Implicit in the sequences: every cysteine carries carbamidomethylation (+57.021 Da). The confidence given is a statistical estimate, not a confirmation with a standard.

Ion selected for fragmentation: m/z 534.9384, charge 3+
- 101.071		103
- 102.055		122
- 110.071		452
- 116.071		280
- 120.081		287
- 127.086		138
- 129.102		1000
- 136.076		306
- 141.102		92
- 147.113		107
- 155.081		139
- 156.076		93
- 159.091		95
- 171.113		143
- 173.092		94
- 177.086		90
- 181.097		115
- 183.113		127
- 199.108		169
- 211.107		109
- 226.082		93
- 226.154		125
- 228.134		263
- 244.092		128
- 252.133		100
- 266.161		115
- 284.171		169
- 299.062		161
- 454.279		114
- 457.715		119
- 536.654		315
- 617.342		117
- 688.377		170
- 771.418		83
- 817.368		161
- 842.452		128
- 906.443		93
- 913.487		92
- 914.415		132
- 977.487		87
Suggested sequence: INEPTAAAM[Oxidation]AYGLHK
Est. probability: 99%
Calculated mass: 1601.7872 Da
Mass error: +3.9 ppm
Backbone bonds with an ion: 8 of 14
Protein match: Heat shock 70 kDa protein 13 (HSPA13, P48723)
Position in protein: 201-215
Species: Homo sapiens
Residues whose order the peaks leave open: I1-N2, E3-A6, A8-M9, G12-L13
Identified fragments:
y1 +K	147.113
y2 +H	284.171
y4 +GL	454.279
y5 +Y	617.342
y6 +A	688.377
y8 +AM[Oxidation]	906.443
y9 +A	977.487
b2 +IN	228.134
y1-18	129.102
y2-18	266.161
y7-64	771.418
y8-64	842.452
y9-64	913.487
b2-17	211.107
imm E	102.055
imm H	110.071
imm Y	136.076

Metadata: The sample originates from Homo sapiens. HLA-DQ was affinity purified with anti-DQ antibody SPV-L3, and peptides were acid eluted and desalted on C18 tips. Analysis used nano-LC on a PepMap C18 15 cm column with a 45 min gradient, Q Exactive data-dependent MS/MS, and MaxQuant label-free quantification. Sample conditions: strain: EBV-transformed B-lymphoblastoid cell line; material: cells; medium: RPMI with 10% fetal calf serum; extract: HLA-DQ bound peptides, anti-DQ affinity purification and acid elution; method: nano-LC C18, Q Exactive data-dependent acquisition, positive mode. Dissociation method: HCD.